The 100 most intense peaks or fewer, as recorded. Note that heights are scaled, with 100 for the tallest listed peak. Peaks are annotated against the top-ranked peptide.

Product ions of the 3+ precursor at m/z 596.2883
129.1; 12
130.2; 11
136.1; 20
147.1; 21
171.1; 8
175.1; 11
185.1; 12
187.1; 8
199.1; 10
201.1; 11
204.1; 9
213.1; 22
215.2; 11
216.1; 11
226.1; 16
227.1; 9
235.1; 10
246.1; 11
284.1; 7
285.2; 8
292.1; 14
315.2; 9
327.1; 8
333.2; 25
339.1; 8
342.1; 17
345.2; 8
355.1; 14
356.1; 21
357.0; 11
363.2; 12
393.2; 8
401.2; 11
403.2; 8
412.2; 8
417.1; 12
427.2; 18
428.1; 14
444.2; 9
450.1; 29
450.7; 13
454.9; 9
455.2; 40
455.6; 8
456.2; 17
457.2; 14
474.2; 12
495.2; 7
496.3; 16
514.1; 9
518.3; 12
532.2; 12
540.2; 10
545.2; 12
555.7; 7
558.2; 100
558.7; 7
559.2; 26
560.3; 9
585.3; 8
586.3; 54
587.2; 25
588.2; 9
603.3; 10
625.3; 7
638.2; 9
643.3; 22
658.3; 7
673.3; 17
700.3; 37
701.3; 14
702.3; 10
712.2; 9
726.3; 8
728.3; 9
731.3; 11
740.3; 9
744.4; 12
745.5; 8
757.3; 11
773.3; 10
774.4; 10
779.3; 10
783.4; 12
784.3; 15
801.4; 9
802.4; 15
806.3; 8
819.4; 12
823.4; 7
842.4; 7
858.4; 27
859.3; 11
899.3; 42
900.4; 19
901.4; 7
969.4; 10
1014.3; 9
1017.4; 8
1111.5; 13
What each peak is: y1-H2O at 129.1 | imm Y at 136.1 | y1 at 147.1 | y2 at 204.1 | b2 at 215.2 | y3-H2O at 315.2 | y3 at 333.2 | y4-NH3 at 444.2 | y8²⁺ at 450.1 | y5 at 558.2 | b7-H2O at 658.3 | y6 at 673.3 | b14²⁺ or y14-H2O²⁺ at 728.3 | b8 at 773.3 | y7-H2O at 784.3 | y7 at 802.4 | y8 at 899.3 | y8 M+1 at 900.4 | y9 at 1014.3 | y10 at 1111.5
Leading candidate: LTVGYAAPDPEDPQEGK
Confidence in the match: 99%
Alternative assignments: nothing close
Formula: C78H119N19O29; Mass error: +0.5 ppm; Organism: Trichodesmium erythraeum; Measured neutral mass: 1785.843 Da

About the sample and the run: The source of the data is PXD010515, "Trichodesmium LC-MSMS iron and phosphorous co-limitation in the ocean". The origin of the sample is Trichodesmium erythraeum IMS101. Recorded for this sample: strain: IMS101. Enzymatic digestion was performed using trypsin. Acquisition instrument: Orbitrap Fusion. MS2 resolution: low (0.5 m/z tolerance).